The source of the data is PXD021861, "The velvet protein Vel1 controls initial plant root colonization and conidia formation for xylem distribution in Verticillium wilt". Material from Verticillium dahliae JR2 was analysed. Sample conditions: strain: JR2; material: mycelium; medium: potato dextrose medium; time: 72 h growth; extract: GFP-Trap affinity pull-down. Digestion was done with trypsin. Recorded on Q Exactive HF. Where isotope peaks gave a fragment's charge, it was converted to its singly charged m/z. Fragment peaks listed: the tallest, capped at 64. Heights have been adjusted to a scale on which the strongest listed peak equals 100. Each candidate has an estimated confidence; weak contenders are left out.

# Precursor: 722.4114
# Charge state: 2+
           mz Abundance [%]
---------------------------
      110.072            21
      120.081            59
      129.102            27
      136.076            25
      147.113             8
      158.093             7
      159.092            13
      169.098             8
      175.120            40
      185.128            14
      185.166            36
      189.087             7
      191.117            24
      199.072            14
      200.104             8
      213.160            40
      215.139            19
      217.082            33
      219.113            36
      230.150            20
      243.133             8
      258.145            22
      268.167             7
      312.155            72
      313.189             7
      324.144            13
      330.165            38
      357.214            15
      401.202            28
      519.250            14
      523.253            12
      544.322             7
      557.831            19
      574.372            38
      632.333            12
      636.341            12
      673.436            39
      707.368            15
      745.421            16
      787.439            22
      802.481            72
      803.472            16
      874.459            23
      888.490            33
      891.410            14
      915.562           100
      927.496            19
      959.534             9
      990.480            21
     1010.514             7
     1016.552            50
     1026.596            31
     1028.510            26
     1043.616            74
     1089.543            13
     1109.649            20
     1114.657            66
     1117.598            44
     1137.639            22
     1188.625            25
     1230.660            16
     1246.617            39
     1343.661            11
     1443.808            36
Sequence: DTLAQLEVGTLKR
How sure: firm, 99%
Next best: -
Theoretical neutral mass: 1442.8093 Da | Intensity explained: 50% | Order not fixed by the main ion series: D1-T2, G9-T10, L11-K12
Fragment ions: {"158.09": "y(1)-NH3+", "175.12": "y(1)+", "185.13": "LA internal", "189.09": "a(2)+", "199.07": "b(2)-H2O+", "200.10": "AQ internal", "215.14": "TL internal", "217.08": "b(2)+", "243.13": "LE internal", "258.15": "VGT internal", "312.16": "b(3)-H2O+", "313.19": "LAQ internal", "330.17": "b(3)+", "401.20": "b(4)+", "557.83": "y(10)++", "574.37": "y(5)+", "673.44": "y(6)+", "802.48": "y(7)+", "915.56": "y(8)+", "1010.51": "b(10)-H2O+", "1026.60": "y(9)-NH3+", "1028.51": "b(10)+", "1043.62": "y(9)+", "1114.66": "y(10)+", "1443.81": "precursor+"}